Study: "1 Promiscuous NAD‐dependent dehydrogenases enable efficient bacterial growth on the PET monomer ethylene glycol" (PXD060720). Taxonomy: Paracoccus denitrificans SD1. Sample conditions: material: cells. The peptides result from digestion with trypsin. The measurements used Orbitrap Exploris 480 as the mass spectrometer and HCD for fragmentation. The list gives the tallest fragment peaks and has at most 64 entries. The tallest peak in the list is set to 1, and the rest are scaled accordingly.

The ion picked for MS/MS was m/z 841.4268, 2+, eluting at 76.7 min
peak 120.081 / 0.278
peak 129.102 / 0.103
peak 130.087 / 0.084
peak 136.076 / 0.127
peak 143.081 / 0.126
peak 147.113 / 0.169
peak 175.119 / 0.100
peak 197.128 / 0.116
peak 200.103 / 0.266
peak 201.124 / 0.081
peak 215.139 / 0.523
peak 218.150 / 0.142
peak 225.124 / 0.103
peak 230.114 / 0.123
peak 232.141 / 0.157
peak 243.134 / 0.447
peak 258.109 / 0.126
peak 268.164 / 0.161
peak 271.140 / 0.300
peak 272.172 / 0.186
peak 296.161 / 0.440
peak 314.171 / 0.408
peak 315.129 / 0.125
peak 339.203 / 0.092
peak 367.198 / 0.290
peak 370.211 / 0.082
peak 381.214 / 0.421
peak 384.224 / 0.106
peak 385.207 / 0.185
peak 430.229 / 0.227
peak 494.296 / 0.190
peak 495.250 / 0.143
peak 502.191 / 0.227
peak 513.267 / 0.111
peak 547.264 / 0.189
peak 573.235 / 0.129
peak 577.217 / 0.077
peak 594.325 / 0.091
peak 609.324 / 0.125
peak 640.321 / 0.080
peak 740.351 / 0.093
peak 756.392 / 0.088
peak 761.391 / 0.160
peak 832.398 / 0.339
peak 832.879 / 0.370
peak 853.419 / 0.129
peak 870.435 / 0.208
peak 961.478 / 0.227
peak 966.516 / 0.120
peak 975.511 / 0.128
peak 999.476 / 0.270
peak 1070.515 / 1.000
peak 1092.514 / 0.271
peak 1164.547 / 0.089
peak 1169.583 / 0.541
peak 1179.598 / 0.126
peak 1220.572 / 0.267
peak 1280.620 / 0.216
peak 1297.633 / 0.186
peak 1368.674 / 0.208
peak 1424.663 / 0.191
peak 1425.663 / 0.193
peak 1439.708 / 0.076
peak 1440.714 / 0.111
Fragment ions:
| m/z | ion |
|---|---|
| 147.113 | y1 +K |
| 218.150 | y2 +A |
| 381.214 | y3 +Y |
| 494.296 | y4 +I |
| 609.324 | y5 +D |
| 756.392 | y6 +F |
| 870.435 | y7 +N |
| 999.476 | y8 +E |
| 1070.515 | y9 +A |
| 1169.583 | y10 +V |
| 1297.633 | y11 +Q |
| 1368.674 | y12 +A |
| 1439.708 | y13 +A |
| 243.134 | b2 +EL |
| 314.171 | b3 +A |
| 385.207 | b4 +A |
| 513.267 | b5 +Q |
| 129.102 | y1-H2O |
| 130.087 | y1-NH3 |
| 201.124 | y2-NH3 |
| 1280.620 | y11-NH3 |
| 640.321 | y11-H2O 2+ |
| 225.124 | b2-H2O |
| 296.161 | b3-H2O |
| 367.198 | b4-H2O |
| 495.250 | b5-H2O |
| 594.325 | b6-H2O |
| 215.139 | a2 |
| 143.081 | internal-AA |
| 200.103 | internal-AQ |
| 271.140 | internal-AAQ |
| 315.129 | internal-AEN |
| 384.224 | internal-LAAQ |
| 120.081 | imm F |
| 136.076 | imm Y |
| 1440.714 | y13 isotope |
Possible identities: {"ELAAQVAENFDIYAK": 0.99}
Chemical formula: C76H116N18O25
Calculated mass: 1680.8359 Da
Intensity explained: 64%
Bonds covered: 13 of 14
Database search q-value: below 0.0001
Source protein: DEAD-box ATP-dependent RNA helicase RhpA (DI616_04100, A0A533I9Z8)
Taxon: Paracoccus denitrificans
Observed mass: 1680.839 Da
Residues whose order the peaks leave open: E1-L2